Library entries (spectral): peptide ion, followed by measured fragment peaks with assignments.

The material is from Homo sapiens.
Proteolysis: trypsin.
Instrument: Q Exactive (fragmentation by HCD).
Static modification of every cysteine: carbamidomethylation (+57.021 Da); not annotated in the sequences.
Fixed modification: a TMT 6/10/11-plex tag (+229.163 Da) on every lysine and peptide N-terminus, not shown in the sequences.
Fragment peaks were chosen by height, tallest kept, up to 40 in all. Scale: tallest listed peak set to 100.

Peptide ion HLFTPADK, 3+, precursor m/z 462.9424
367.229 100% (b1)
230.170 65% (tag ion)
480.313 65% (b2)
376.276 64% (y1)
562.341 58% (y3)
120.081 44% (immonium F)
491.303 42% (y2)
659.393 36% (y4)
627.382 20% (b3)
330.200 18% (y4²⁺)
339.234 17% (a1)
636.319 16%
300.197 13%
175.119 13%
141.102 12% (int(PA-CO))
539.339 11%
355.713 9% (b4-H2O²⁺)
710.419 9% (b4-H2O)
452.317 8% (a2)
248.180 8%
377.239 8%
505.297 8%
599.387 7% (a3)
684.401 7%
173.149 6%
360.029 6%
769.397 6%
764.890 6%
169.097 5% (int(PA))
394.265 5%
580.332 5%
766.389 5%
176.160 5%
579.329 5%
240.660 5% (b2²⁺)
375.272 5%
136.076 5%
345.198 4%
158.092 4%
545.292 4%
Posterior probability: 99%